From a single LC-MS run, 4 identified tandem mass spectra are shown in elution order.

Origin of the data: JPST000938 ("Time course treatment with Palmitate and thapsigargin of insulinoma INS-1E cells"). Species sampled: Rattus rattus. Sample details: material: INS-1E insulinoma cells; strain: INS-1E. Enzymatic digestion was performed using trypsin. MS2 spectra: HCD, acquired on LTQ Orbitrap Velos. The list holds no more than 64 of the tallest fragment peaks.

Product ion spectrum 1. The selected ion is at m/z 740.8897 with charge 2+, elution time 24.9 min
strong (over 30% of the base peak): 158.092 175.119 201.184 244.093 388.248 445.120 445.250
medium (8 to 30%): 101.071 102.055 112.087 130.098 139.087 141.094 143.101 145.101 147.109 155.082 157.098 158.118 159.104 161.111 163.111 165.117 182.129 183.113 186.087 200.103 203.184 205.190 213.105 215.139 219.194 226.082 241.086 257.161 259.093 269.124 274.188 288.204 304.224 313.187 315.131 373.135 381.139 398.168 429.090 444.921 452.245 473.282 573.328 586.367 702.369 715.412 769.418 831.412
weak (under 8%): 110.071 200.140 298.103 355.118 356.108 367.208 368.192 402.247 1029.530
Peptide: (+304.21)-M(+15.99)ANEEIAQVR
ID confidence: very strong, 99%
Error: -0.7 ppm
Fragment annotation:
m/z 175.119: y1
m/z 158.092: y1-NH3
m/z 586.367: y5
m/z 373.135: NEE internal
m/z 257.161: y2-NH3
m/z 473.282: y4
m/z 102.055: imm(E)
m/z 101.071: imm(Q)
m/z 112.087: imm(R-NH3)
m/z 274.188: y2
m/z 313.187: IAQ internal
m/z 315.131: ANE internal
m/z 831.412: b5-CH4SO
m/z 573.328: b3-CH4SO
m/z 702.369: b4-CH4SO
m/z 452.245: b1
m/z 715.412: y6
m/z 402.247: y3
m/z 1029.530: y9

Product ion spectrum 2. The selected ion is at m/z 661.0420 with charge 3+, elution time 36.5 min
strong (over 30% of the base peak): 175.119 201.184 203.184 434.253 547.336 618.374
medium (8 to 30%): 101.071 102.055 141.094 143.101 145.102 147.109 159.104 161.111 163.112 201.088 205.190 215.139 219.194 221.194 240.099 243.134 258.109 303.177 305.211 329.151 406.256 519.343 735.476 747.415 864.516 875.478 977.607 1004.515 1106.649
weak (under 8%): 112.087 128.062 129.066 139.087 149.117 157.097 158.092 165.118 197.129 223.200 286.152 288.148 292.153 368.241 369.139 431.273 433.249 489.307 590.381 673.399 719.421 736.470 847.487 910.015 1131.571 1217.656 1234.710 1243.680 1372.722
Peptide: (+304.21)-ELAEQELEK(+304.21)QR
ID confidence: very strong, 99%
Error: -3.0 ppm
Fragment annotation:
m/z 434.253: b1
m/z 547.336: b2
m/z 618.374: b3
m/z 175.119: y1
m/z 102.055: imm(E)
m/z 747.415: b4
m/z 215.139: EL-CO internal
m/z 735.476: y3
m/z 977.607: y5
m/z 101.071: imm(Q)
m/z 201.088: AE internal
m/z 864.516: y4
m/z 519.343: a2
m/z 303.177: y2
m/z 875.478: b5
m/z 243.134: EL internal
m/z 258.109: EQ internal
m/z 1106.649: y6
m/z 406.256: a1
m/z 240.099: EQ-H2O internal
m/z 305.211: tag ion
m/z 1004.515: b6
m/z 329.151: AEQ internal
m/z 489.307: y5++
m/z 286.152: y2-NH3
m/z 590.381: a3
m/z 368.241: y3++
m/z 1234.710: y7
m/z 112.087: imm(R-NH3)
m/z 158.092: y1-NH3
m/z 1217.656: y7-NH3
m/z 736.470: y3 isotope
m/z 719.421: a4
m/z 847.487: y4-NH3

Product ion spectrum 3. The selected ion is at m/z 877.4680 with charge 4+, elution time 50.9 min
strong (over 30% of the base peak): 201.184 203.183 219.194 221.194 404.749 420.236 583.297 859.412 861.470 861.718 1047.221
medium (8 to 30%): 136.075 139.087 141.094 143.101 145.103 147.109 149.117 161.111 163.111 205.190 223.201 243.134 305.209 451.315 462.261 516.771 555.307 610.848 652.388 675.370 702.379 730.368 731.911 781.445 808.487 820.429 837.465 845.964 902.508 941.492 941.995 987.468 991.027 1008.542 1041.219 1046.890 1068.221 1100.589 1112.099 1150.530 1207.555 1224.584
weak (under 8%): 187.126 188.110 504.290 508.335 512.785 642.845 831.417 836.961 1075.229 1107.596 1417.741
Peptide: (+304.21)-DYFEQYGK(+304.21)IEVIEIM(+15.99)TDRGSGK(+304.21)
ID confidence: very strong, 99%
Error: -2.9 ppm
Fragment annotation:
m/z 420.236: b1
m/z 861.718: precursor-CH4SO++++ isotope
m/z 861.470: precursor-CH4SO++++
m/z 404.749: y5++
m/z 583.297: b2
m/z 859.412: b4
m/z 730.368: b3
m/z 987.468: b5
m/z 136.075: imm(Y)
m/z 820.429: b8++
m/z 941.995: b10++ isotope
m/z 652.388: y4
m/z 610.848: y9-CH4SO++
m/z 305.209: tag ion
m/z 941.492: b10++
m/z 462.261: y6++
m/z 1207.555: b7
m/z 555.307: a2
m/z 991.027: b11++
m/z 781.445: QYGK(+304.21) internal
m/z 1112.099: b13++
m/z 451.315: y1
m/z 1150.530: b6
m/z 808.487: y5
m/z 702.379: a3
m/z 508.335: y2
m/z 642.845: y9++
m/z 1107.596: y8-CH4SO
m/z 831.417: a4
m/z 512.785: y7++

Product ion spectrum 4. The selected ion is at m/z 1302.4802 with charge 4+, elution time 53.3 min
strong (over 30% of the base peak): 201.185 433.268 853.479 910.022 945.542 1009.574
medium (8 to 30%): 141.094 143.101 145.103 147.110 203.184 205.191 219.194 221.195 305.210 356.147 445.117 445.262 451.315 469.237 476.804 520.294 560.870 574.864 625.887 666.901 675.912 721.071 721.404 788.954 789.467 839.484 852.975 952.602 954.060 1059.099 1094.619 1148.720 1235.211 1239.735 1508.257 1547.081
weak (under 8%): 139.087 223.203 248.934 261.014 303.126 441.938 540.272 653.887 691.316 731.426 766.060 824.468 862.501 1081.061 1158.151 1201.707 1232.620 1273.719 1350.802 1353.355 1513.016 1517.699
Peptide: (+304.21)-QSK(+304.21)PVTTPEEIAQVATISANGDK(+304.21)DIGNIISDAM(+15.99)K(+304.21)K(+304.21)
ID confidence: strong, 90%
Error: -4.4 ppm
Fragment annotation:
m/z 853.479: b10++
m/z 945.542: b12++
m/z 1009.574: b13++
m/z 910.022: b11++
m/z 433.268: b1
m/z 952.602: b3
m/z 675.912: b7++
m/z 356.147: PEE internal
m/z 574.864: b5++
m/z 1059.099: b14++
m/z 788.954: b9++
m/z 789.467: b9++ isotope
m/z 451.315: y1
m/z 666.901: b7-H2O++
m/z 476.804: b3++
m/z 1148.720: b5
m/z 1239.735: y6-CH4SO
m/z 520.294: b2
m/z 305.210: tag ion
m/z 1094.619: b15++
m/z 1350.802: b7
m/z 1201.707: b17++
m/z 540.272: PEEIA internal